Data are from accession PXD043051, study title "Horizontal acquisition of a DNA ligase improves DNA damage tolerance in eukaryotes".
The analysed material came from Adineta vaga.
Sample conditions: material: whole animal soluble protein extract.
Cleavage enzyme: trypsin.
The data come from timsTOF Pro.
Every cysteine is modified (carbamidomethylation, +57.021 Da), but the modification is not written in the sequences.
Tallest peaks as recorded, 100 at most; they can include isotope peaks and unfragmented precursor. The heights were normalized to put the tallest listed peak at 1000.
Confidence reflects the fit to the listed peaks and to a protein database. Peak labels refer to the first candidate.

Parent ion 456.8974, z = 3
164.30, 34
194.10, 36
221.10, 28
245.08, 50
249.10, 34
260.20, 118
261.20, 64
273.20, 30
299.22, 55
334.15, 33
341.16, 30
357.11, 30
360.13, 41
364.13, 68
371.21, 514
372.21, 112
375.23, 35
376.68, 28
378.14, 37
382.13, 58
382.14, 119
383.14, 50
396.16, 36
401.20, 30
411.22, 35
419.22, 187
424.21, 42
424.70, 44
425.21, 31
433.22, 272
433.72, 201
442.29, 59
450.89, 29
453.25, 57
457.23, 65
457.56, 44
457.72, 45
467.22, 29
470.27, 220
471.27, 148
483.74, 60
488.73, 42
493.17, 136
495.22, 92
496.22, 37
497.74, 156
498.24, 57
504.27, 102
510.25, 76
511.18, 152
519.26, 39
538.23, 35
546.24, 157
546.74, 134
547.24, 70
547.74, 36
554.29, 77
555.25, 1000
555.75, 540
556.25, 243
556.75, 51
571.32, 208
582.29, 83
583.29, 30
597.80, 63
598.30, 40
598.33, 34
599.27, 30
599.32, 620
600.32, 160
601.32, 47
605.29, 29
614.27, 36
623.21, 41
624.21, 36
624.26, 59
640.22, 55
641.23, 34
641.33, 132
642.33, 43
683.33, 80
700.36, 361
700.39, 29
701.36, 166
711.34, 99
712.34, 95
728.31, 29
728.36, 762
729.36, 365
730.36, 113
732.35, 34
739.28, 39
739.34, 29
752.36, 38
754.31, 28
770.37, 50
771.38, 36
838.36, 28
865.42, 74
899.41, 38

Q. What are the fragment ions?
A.
* 260.20 = y2+ +IK
* 375.23 = y3+ +D
* 504.27 = y4+ +E
* 641.33 = y5+ +H
* 770.37 = y6+ +E
* 899.41 = y7+ +E
* 371.21 = b3+ +RVD
* 470.27 = b4+ +V
* 599.32 = b5+ +E
* 728.36 = b6+ +E
* 865.42 = b7+ +H
* 433.22 = b7++
* 497.74 = b8++ +E
* 555.25 = b9++ +D
* 752.36 = y6-H2O+
* 376.68 = y6-H2O++
* 597.80 = y10-H2O++
* 453.25 = b4-NH3+
* 582.29 = b5-NH3+
* 711.34 = b6-NH3+
* 424.21 = b7-H2O++
* 424.70 = b7-NH3++
* 488.73 = b8-H2O++
* 546.24 = b9-H2O++
* 571.32 = a5+
* 700.36 = a6+
* 450.89 = p-H2O+++
* 245.08 = internal-ED
* 364.13 = internal-HED-H2O
* 378.14 = internal-EEH-H2O
* 382.14 = internal-HED
* 396.16 = internal-EEH
* 495.22 = internal-VEEH
* 511.18 = internal-EHED
* 383.14 = internal-HED 13C
* 433.72 = b7++ 13C
* 498.24 = b8++ 13C
* 546.74 = b9-H2O++ 13C
* 547.24 = b9-H2O++ 13C2
* 555.75 = b9++ 13C
* 556.25 = b9++ 13C2
* 556.75 = b9++ 13C3
* 583.29 = b5-NH3+ 13C
* 598.30 = y10-H2O++ 13C
* 600.32 = b5+ 13C
* 601.32 = b5+ 13C2
* 642.33 = y5+ 13C
* 701.36 = a6+ 13C
* 729.36 = b6+ 13C
* 730.36 = b6+ 13C2
* 771.38 = y6+ 13C

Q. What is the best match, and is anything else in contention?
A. RVDVEEHEDIK, 0.99

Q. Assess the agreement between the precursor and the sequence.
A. From the calculated m/z, 456.8966, an error of +1.7 ppm follows.

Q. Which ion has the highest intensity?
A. At m/z 555.25: b9++, corresponding to the first 9 residues (RVDVEEHED), charge 2+.

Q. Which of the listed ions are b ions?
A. b3, b4, b5, b6, b7, b8 and b9.